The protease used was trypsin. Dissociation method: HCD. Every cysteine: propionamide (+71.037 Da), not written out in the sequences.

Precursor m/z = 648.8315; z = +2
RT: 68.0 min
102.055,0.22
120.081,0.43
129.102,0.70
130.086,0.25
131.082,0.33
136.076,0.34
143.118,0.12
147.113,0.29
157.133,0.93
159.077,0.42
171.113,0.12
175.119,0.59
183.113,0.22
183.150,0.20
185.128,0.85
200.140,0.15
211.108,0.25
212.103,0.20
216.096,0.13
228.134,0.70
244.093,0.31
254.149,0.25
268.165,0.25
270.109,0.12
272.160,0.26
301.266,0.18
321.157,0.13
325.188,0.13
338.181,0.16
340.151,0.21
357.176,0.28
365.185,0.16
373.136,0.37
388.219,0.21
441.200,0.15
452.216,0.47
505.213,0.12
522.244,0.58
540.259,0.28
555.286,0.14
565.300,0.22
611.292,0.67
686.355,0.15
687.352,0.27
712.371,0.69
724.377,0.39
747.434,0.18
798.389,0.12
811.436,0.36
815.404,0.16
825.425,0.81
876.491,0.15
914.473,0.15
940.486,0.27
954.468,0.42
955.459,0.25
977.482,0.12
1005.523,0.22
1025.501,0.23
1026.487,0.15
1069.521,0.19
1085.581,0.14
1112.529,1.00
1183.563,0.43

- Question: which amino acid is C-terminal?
  Lysine, symbol K.

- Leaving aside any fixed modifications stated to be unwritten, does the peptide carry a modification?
  Yes. What should be reported: oxidation on M9.

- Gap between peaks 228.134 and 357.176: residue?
  Difference 129.042, in line with glutamate (E) (residue mass 129.043).

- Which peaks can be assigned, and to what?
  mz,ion
102.055,imm E
120.081,imm F
129.102,y1-H2O+
130.086,y1-NH3+
147.113,y1+
200.140,a2+
211.108,b2-NH3+
228.134,b2+
340.151,b3-NH3+
357.176,b3+
365.185,y3+
373.136,internal NEE
388.219,y4-CH4SO+
452.216,y4+
565.300,y5+
712.371,y6+
747.434,y7-CH4SO+
811.436,y7+
940.486,y8+
1005.523,y9-CH4SO+
1069.521,y9+
1183.563,y10+

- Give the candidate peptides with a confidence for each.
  {"INEEVFISM[+15.9949]AK": 0.99}

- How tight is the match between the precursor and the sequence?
  Theoretical m/z 648.8288; mass error +4.1 ppm.

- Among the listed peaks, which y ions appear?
  y1, y3, y4, y5, y6, y7, y8, y9 and y10.

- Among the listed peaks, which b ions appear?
  b2 and b3.